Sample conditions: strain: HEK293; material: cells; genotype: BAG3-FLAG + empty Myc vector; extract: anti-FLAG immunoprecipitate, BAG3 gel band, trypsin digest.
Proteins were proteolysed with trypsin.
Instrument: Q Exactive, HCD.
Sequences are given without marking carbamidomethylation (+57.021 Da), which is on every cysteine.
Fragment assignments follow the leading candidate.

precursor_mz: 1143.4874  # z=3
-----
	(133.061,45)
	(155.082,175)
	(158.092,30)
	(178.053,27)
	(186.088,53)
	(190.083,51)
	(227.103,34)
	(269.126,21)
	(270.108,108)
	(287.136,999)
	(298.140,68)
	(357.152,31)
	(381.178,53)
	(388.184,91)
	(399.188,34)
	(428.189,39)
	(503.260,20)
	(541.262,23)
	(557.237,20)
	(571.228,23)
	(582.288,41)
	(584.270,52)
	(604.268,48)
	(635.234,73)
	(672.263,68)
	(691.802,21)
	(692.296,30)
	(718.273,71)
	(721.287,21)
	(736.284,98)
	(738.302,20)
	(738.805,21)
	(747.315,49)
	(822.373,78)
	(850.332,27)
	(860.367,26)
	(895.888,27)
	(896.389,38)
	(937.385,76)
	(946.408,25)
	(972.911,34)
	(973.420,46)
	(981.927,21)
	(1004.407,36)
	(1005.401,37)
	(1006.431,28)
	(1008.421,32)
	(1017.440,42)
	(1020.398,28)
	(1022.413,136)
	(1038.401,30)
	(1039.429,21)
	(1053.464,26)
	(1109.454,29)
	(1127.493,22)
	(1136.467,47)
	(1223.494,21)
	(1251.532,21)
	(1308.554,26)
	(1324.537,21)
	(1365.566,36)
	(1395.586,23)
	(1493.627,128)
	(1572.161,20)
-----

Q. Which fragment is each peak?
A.
| m/z | ion |
|---|---|
| 133.061 | y1 +N |
| 190.083 | y2 +G |
| 287.136 | y3 +P |
| 388.184 | y4 +T |
| 604.268 | y6 +TD |
| 1022.413 | y10 |
| 1223.494 | y12 +SN |
| 1324.537 | y13 +T |
| 1395.586 | y14 +A |
| 186.088 | b2 +NA |
| 357.152 | b4 +GN |
| 428.189 | b5 +A |
| 557.237 | b6 +E |
| 672.263 | b7 +D |
| 1136.467 | b11 |
| 1365.566 | b13 +TQ |
| 1493.627 | b14 +Q |
| 747.315 | b14^2 |
| 860.367 | b16^2 +PE |
| 895.888 | b17^2 +A |
| 946.408 | b18^2 +T |
| 981.927 | b19^2 +A |
| 1017.440 | b20^2 +A |
| 269.126 | y3-H2O |
| 270.108 | y3-NH3 |
| 1004.407 | y10-H2O |
| 1005.401 | y10-NH3 |
| 738.302 | b14-H2O^2 |
| 738.805 | b14-NH3^2 |
| 972.911 | b19-H2O^2 |
| 973.420 | b19-NH3^2 |
| 158.092 | a2 |
| 155.082 | int(PG) |
| 227.103 | int(PE) |
| 298.140 | int(PEA) |
| 399.188 | int(PEAT) |
| 541.262 | int(PEATAA) |
| 635.234 | int(PSSM(ox)TD) |
| 896.389 | b17^2 M+1 |

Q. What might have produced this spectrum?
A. NAGNAEDPHTETQQPEATAAATSNPSSM(ox)TDTPGN (0.98)

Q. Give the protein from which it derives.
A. BAG family molecular chaperone regulator 3 (BAG3, O95817), residues 538 to 571.